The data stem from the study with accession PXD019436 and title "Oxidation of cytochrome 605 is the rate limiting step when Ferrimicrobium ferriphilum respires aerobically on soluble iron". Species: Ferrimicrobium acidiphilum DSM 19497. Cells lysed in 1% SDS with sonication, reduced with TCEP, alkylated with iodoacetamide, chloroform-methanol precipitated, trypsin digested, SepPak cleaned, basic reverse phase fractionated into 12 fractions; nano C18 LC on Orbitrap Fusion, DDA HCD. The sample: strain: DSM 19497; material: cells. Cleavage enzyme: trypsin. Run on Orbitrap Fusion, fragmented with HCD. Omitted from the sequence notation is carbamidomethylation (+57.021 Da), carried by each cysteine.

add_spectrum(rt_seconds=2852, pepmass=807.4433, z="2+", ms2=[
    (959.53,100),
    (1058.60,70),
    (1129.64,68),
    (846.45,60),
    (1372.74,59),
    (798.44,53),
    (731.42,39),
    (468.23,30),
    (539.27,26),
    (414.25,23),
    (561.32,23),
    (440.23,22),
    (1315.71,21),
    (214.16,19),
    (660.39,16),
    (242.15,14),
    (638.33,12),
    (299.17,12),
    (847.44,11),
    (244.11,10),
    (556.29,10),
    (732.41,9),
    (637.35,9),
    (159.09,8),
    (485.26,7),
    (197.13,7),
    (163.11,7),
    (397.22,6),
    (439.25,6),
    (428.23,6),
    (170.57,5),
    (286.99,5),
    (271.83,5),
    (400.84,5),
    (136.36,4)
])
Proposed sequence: QLGWAVLDAVFPAAR
Assignment confidence: 99%
Other contenders: n/a
Mods: none
Intensity explained: 89%
Backbone bonds with an ion: 10 of 14
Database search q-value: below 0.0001
Source protein: Mycothiol S-conjugate amidase (mca3, A0A0D8FVT1)
Precursor neutral mass: 1612.872 Da
Order taken from the database: Q1-L2, P12-R15
Identified fragments: 414.25 [y4] | 561.32 [y5] | 660.39 [y6] | 731.42 [y7] | 846.45 [y8] | 959.53 [y9] | 1058.60 [y10] | 1129.64 [y11] | 1315.71 [y12] | 1372.74 [y13] | 242.15 [b2] | 299.17 [b3] | 485.26 [b4] | 556.29 [b5] | 397.22 [y4-NH3] | 468.23 [b4-NH3] | 539.27 [b5-NH3] | 637.35 [b6-H2O] | 638.33 [b6-NH3] | 214.16 [a2] | 798.44 [precursor-H2O++] | 244.11 [int. GW] | 428.23 [int. LGWA] | 159.09 [imm(W)]